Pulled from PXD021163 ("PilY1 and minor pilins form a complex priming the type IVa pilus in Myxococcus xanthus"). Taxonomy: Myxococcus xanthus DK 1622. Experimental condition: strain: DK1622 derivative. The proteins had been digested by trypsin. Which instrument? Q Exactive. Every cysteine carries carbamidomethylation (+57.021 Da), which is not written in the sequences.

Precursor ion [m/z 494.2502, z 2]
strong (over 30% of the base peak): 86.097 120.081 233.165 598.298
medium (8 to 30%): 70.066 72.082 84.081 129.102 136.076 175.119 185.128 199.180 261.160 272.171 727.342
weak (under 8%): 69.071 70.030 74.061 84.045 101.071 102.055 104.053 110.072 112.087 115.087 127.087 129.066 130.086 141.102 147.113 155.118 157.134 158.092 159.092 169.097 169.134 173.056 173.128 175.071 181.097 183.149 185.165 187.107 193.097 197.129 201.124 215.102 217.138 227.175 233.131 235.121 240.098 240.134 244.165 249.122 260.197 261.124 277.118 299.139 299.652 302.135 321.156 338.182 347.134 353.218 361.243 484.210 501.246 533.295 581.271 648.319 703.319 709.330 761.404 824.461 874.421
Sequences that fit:
#1 LFEPYYR (0.99)
Modifications: none | Share of listed intensity explained: 62% | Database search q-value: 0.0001 | Protein's organism: Myxococcus xanthus | Residues the ladder does not order: L1-F2
Annotated peaks:
175.119	y1 +R
338.182	y2 +Y
501.246	y3 +Y
598.298	y4 +P
299.652	y4^2
727.342	y5 +E
261.160	b2 +LF
158.092	y1-NH3
321.156	y2-NH3
581.271	y4-NH3
709.330	y5-H2O
233.165	a2
249.122	int FE-CO
261.124	int PY
277.118	int FE
70.066	imm(P)
84.045	imm(E-H2O)
86.097	imm(L/I)
102.055	imm(E)
112.087	imm(R-NH3)
120.081	imm(F)
136.076	imm(Y)